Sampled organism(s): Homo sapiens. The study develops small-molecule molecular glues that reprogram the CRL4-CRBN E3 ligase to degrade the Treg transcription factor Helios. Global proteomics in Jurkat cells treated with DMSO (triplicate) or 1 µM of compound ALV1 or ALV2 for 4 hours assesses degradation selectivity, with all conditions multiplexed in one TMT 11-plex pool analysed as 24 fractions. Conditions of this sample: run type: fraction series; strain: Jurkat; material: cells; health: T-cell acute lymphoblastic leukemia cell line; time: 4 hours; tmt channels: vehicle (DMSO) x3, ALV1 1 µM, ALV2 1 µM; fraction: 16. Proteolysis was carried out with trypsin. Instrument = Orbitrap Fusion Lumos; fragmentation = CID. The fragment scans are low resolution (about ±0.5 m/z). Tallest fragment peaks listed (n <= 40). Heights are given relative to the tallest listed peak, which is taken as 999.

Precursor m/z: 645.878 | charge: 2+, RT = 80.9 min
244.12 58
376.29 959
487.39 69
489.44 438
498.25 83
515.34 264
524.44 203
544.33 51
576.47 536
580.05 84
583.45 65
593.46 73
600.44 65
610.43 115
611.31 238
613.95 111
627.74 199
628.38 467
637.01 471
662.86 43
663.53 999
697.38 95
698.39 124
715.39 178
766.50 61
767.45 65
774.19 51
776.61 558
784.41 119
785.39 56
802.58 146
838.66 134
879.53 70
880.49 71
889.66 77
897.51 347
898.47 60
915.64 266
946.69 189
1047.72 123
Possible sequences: {"NETGLLSSIK[TMT6plex]": "confident, 99%"}
PTMs: a TMT 6/10/11-plex tag on K10 | Elemental formula: C53[13C]4H100N13[15N]O19 | Cleavages seen: 8 of 9 | Source protein: CTD small phosphatase-like protein 2 (CTDSPL2, Q05D32) | Residues: 44-53 | Observed mass: 1289.741 Da
Matched peaks: {"b2": 244.12, "y1": 376.29, "a5": 487.39, "y2": 489.44, "b5-NH3": 498.25, "b5": 515.34, "y8++": 524.44, "y3": 576.47, "y9-H2O++": 580.05, "a6": 600.44, "b6-H2O": 610.43, "b6-NH3": 611.31, "b6": 628.38, "precursor-H2O++": 637.01, "y4": 663.53, "b7-H2O": 697.38, "b7-NH3": 698.39, "b7": 715.39, "y5": 776.61, "b8-H2O": 784.41, "b8": 802.58, "y6": 889.66, "b9-H2O": 897.51, "b9": 915.64, "y7": 946.69, "y8": 1047.72}